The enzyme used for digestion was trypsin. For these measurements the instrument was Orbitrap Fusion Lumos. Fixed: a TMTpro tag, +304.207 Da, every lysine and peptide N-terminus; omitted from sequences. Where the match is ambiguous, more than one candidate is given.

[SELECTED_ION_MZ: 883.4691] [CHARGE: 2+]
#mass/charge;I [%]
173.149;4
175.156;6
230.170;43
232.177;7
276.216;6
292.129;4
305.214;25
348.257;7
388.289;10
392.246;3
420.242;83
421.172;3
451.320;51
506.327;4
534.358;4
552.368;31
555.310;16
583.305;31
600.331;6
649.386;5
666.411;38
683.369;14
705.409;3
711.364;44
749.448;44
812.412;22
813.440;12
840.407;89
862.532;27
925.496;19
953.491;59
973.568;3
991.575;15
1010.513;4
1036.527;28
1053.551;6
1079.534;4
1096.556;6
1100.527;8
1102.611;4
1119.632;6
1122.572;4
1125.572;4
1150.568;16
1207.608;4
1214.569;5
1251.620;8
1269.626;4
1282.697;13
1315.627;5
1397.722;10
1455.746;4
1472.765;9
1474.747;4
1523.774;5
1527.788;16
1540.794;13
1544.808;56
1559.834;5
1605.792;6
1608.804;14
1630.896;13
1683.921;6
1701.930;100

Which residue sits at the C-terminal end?
Lysine, symbol K.

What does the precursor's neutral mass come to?
1764.924 Da, which is the difference m/z − 1.00728 multiplied by 2.

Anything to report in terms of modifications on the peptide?
Yes, the peptide bears oxidation on M6.

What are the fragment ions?
451.320 y1; 552.368 y2; 666.411 y3; 813.440 y4; 420.242 b1; 583.305 b2; 711.364 b3; 840.407 b4; 953.491 b5; 1100.527 b6; 1214.569 b7; 1315.627 b8; 534.358 y2-H2O; 649.386 y3-NH3; 749.448 y4-CH4SO; 862.532 y5-CH4SO; 991.575 y6-CH4SO; 1119.632 y7-CH4SO; 1282.697 y8-CH4SO; 1036.527 b6-CH4SO; 1150.568 b7-CH4SO; 1251.620 b8-CH4SO; 392.246 a1; 555.310 a2; 683.369 a3; 812.412 a4; 925.496 a5; 292.129 YQ internal; 421.172 YQE internal; 305.214 cleaved tag

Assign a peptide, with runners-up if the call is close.
DYQELM(+15.99)NTK
Estimated confidence: very strong, 99%

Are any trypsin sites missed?
It has none.

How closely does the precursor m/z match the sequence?
The m/z should be 883.4679 in theory, so the error is +1.3 ppm.

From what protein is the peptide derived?
Keratin, type II cytoskeletal 2 epidermal (Krt2, Q3TTY5), residues 483 to 491; the same sequence is also encoded elsewhere (other genes: 1).

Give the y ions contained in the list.
y1, y2, y3 and y4.